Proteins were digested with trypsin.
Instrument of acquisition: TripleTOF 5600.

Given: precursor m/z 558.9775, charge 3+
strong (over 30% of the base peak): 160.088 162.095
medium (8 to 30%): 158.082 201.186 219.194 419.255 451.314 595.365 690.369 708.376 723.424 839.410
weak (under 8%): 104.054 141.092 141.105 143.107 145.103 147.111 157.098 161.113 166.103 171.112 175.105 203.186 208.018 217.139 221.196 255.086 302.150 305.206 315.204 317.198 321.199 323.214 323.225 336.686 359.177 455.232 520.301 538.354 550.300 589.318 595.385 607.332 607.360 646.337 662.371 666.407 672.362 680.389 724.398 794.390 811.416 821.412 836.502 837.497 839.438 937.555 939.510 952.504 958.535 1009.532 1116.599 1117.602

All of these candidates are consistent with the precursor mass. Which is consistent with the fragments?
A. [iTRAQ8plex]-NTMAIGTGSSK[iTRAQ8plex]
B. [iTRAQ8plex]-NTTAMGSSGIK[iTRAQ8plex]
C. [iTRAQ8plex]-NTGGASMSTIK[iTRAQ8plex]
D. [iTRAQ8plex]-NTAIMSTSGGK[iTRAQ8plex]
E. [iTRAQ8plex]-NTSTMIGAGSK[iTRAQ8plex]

[iTRAQ8plex]-NTSTMIGAGSK[iTRAQ8plex], candidate E.

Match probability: 99%
Matched peaks: 451.314 y1, 538.354 y2, 595.365 y3, 666.407 y4, 723.424 y5, 836.502 y6, 419.255 b1, 520.301 b2, 607.332 b3, 708.376 b4, 839.410 b5, 952.504 b6, 1009.532 b7, 589.318 b3-H2O, 690.369 b4-H2O, 821.412 b5-H2O, 680.389 a4, 302.150 internal-MIG, 104.054 imm M